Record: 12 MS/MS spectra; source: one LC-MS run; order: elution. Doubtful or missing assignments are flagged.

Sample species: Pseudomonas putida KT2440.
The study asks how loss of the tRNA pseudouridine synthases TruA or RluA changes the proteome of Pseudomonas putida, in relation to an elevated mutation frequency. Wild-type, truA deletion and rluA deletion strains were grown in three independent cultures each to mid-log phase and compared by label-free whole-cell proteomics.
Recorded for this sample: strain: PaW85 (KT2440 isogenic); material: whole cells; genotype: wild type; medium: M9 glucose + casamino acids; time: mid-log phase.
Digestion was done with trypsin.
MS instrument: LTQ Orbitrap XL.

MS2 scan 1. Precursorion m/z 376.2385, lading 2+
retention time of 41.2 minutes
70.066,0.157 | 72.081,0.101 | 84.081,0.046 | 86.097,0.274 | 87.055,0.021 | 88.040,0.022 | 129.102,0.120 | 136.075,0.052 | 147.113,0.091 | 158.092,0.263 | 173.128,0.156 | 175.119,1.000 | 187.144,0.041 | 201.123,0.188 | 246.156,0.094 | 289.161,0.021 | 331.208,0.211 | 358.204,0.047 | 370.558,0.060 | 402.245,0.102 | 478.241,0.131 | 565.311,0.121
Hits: {"SLPLPPK": "fairly high"}
Precursor neutral mass: 750.462 Da
Peak labels:
  147.113 y(1)
  201.123 b(2)
  129.102 y(1)-H2O
  173.128 a(2)
  70.066 immonium P
  84.081 immonium K-NH3
  86.097 immonium L/I

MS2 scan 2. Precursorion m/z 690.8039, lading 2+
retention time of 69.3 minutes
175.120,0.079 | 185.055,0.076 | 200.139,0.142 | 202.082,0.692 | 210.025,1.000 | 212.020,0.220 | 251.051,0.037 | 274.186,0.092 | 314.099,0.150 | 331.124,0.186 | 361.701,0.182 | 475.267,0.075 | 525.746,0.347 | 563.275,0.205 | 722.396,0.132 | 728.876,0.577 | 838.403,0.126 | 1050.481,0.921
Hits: {"SNEPDFQTDATR": "fairly high"}
Precursor neutral mass: 1379.593 Da
Peak labels:
  175.120 y(1)
  563.275 y(5)
  838.403 y(7)
  1050.481 y(9)
  525.746 y(9) 2+
  202.082 b(2)
  331.124 b(3)
  185.055 b(2)-NH3
  314.099 b(3)-NH3

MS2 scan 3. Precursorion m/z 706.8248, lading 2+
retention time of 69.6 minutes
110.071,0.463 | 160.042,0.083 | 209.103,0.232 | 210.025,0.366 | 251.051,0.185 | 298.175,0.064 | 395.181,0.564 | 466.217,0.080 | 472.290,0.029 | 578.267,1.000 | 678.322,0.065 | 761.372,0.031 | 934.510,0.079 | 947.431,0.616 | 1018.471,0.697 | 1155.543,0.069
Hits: {"AWHAGESQWQGR": "fairly high"}
Precursor neutral mass: 1411.635 Da
Peak labels:
  761.372 y(6)
  947.431 y(8)
  1018.471 y(9)
  1155.543 y(10)
  578.267 y(10) 2+
  395.181 b(3)
  466.217 b(4)
  209.103 int(HA)
  110.071 immonium H

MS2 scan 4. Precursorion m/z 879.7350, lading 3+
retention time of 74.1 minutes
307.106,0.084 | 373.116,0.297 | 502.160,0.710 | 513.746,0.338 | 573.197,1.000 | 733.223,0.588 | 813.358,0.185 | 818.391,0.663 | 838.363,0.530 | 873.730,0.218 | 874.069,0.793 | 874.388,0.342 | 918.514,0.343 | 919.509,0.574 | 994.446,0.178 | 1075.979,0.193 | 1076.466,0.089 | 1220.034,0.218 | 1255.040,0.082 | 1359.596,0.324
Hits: {"KATADYYTHQVSMDAHGAHQSYR": "fairly high"}
Precursor neutral mass: 2636.183 Da
Peak labels:
  818.391 y(7)
  513.746 y(9) 2+
  1359.596 y(12)
  994.446 y(17) 2+
  1075.979 y(18) 2+
  813.358 y(21) 3+
  1255.040 y(22) 2+
  873.730 precursor-H2O 3+
  874.069 precursor-NH3 3+

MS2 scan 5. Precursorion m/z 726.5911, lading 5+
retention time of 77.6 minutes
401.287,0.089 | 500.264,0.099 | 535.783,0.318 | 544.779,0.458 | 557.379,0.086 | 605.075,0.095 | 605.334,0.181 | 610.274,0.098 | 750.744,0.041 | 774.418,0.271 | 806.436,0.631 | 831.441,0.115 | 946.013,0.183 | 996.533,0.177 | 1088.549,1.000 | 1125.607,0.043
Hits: {"IFGKGEAAPQAAAPAASVTPEARPAAKPAAPHANPAPK": "low"}
Precursor neutral mass: 3627.919 Da
Peak labels:
  831.441 y(8)
  946.013 y(19) 2+
  996.533 y(20) 2+
  806.436 y(25) 3+
  774.418 b(8)
  500.264 b(10) 2+
  535.783 b(11) 2+

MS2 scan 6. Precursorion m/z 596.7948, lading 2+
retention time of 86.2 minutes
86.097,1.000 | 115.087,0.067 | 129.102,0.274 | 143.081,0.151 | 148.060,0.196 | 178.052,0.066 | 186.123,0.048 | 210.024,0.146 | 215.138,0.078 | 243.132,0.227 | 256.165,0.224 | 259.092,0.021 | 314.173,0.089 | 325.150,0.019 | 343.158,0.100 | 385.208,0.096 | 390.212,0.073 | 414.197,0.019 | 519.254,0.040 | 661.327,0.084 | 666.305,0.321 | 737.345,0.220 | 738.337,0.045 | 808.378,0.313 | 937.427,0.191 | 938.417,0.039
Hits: {"AAIEAAGGKFEE": "high"}
Precursor neutral mass: 1191.575 Da
Peak labels:
  148.060 y(1)
  666.305 y(6)
  737.345 y(7)
  808.378 y(8)
  937.427 y(9)
  143.081 b(2)
  256.165 b(3)
  385.208 b(4)
  259.092 y(2)-H2O
  115.087 a(2)
  186.123 int(GK)
  215.138 int(IE-CO)
  243.132 int(IE)
  314.173 int(AIE)
  390.212 int(GGKF)
  86.097 immonium L/I

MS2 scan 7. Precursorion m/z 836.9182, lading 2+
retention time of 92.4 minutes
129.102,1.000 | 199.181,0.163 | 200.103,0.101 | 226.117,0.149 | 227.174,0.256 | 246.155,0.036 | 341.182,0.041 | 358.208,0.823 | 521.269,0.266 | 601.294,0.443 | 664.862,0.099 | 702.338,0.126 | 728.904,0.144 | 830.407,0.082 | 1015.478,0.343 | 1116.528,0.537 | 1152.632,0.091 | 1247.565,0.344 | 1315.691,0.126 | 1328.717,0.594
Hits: {"LLAQMTGQQTPEEAR": "high"}
Precursor neutral mass: 1671.822 Da
Peak labels:
  246.155 y(2)
  601.294 y(5)
  702.338 y(6)
  830.407 y(7)
  1015.478 y(9)
  1116.528 y(10)
  1247.565 y(11)
  227.174 b(2)
  199.181 a(2)
  200.103 int(AQ)

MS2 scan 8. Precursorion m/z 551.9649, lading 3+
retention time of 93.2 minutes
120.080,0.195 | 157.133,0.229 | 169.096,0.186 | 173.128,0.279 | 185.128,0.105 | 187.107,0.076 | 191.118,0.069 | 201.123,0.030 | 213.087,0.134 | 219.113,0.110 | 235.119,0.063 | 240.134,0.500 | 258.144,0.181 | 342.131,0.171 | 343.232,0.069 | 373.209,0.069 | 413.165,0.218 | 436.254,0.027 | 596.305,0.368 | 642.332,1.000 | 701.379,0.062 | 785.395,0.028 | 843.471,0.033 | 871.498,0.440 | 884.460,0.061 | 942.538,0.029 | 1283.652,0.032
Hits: {"VSAIPDEAPTELQRK": "fairly high"}
Precursor neutral mass: 1652.873 Da
Peak labels:
  871.498 y(7)
  436.254 y(7) 2+
  942.538 y(8)
  1283.652 y(11)
  642.332 y(11) 2+
  187.107 b(2)
  258.144 b(3)
  169.096 b(2)-H2O
  240.134 b(3)-H2O
  157.133 int(AI-CO)
  185.128 int(AI)
  213.087 int(PD)
  342.131 int(PDE)
  413.165 int(PDEA)

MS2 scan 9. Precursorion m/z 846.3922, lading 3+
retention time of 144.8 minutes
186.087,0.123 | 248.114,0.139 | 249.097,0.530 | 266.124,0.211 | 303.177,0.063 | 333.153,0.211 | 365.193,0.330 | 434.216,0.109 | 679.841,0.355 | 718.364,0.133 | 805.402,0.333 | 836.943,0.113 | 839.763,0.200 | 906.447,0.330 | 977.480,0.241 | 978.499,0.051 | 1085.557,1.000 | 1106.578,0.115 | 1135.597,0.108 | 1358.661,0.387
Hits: {"NANDGISIAQTAEGAM[Oxidation]ATSGNIMQR": "fairly high"}
Precursor neutral mass: 2536.155 Da
Peak labels:
  303.177 y(2)
  434.216 y(3)
  718.364 y(6)
  805.402 y(7)
  906.447 y(8)
  977.480 y(9)
  186.087 b(2)

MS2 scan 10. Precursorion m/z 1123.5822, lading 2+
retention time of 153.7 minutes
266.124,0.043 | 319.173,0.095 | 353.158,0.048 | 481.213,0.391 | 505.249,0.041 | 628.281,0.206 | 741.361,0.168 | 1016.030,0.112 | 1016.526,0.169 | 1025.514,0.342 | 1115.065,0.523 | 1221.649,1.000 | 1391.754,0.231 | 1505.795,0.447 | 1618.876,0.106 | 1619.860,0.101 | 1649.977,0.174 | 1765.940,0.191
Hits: {"NTHQFINGLPANHALLWGSR": "fairly high"}
Precursor neutral mass: 2245.150 Da
Peak labels:
  319.173 y(3)
  505.249 y(4)
  1221.649 y(11)
  1391.754 y(13)
  1505.795 y(14)
  1618.876 y(15)
  1765.940 y(16)
  1016.030 y(18) 2+
  353.158 b(3)
  481.213 b(4)
  628.281 b(5)
  741.361 b(6)
  1025.514 b(9)
  1115.065 precursor-NH3 2+
  266.124 int(HQ)
  1016.526 y(18) 2+ iso1

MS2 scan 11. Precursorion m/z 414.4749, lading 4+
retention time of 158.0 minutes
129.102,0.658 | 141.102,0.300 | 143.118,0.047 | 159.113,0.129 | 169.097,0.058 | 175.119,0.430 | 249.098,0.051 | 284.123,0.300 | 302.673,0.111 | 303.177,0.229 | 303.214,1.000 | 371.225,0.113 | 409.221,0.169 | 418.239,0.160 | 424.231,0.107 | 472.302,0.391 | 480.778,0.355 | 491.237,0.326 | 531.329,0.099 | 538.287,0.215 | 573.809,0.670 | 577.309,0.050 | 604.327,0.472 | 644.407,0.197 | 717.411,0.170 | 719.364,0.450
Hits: {"KIEMGIEHLLGMQR": "high"}
Precursor neutral mass: 1653.870 Da
Peak labels:
  175.119 y(1)
  303.177 y(2)
  491.237 y(4)
  604.327 y(5)
  717.411 y(6)
  577.309 y(10) 2+
  371.225 b(3)
  573.809 b(10)-H2O 2+

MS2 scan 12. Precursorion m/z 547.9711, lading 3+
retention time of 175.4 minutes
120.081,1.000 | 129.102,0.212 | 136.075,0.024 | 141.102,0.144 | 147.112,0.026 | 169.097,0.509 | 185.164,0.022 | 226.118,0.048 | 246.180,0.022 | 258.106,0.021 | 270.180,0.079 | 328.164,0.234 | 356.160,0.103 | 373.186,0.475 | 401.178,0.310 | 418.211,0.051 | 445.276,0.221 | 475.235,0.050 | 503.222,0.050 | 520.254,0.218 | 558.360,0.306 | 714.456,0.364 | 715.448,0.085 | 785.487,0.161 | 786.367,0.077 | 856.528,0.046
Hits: {"IGVMGAEQAAGVLAQVK": "high"}
Precursor neutral mass: 1640.891 Da
Peak labels:
  147.112 y(1)
  246.180 y(2)
  445.276 y(4)
  558.360 y(5)
  714.456 y(7)
  785.487 y(8)
  856.528 y(9)
  270.180 b(3)
  129.102 y(1)-H2O
  258.106 int(GAE)